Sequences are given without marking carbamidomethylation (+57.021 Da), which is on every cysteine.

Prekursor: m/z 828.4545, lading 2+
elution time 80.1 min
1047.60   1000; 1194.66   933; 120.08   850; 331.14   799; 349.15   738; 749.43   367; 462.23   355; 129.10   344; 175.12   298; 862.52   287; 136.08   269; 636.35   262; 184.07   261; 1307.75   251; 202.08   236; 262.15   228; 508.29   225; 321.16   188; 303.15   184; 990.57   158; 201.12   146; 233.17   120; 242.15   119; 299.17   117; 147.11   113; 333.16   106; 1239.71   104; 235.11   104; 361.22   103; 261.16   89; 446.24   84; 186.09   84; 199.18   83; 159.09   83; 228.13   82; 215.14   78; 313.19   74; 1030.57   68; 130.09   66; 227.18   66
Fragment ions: y1 175.12 | y2 262.15 | y3 361.22 | y4 508.29 | y5 636.35 | y6 749.43 | y7 862.52 | y8 990.57 | y9 1047.60 | y10 1194.66 | y11 1307.75 | b2 202.08 | b3 349.15 | b4 462.23 | y9-NH3 1030.57 | b2-H2O 184.07 | b3-H2O 331.14 | a3 321.16 | int. GQ 186.09 | int. LL-CO 199.18 | int. LL 227.18 | int. FL-CO 233.17 | int. SF 235.11 | int. QL 242.15 | int. FL 261.16 | int. GQL 299.17 | int. FGQ 333.16 | int. LFGQ 446.24 | imm F 120.08
What it could be:
1) [+43.0058]-ASFLFGQLLQFVSR: 0.99
Modifications: carbamylation on the N-terminus
Calculated monoisotopic mass: 1654.8831 Da
Protein match: Caspase recruitment domain-containing protein 11 (CARD11, Q9BXL7)
Observed mass: 1654.894 Da

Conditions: Sample source (organism): Homo sapiens. Recorded for this sample: clinical group: histologically normal; time: adult; material: natural killer cells; extract: basic reversed-phase peptide fractionation; method: basic reversed-phase fractionation, LTQ Orbitrap Elite; fraction: 23. Proteins were cut into peptides with trypsin. Spectra were acquired by HCD fragmentation.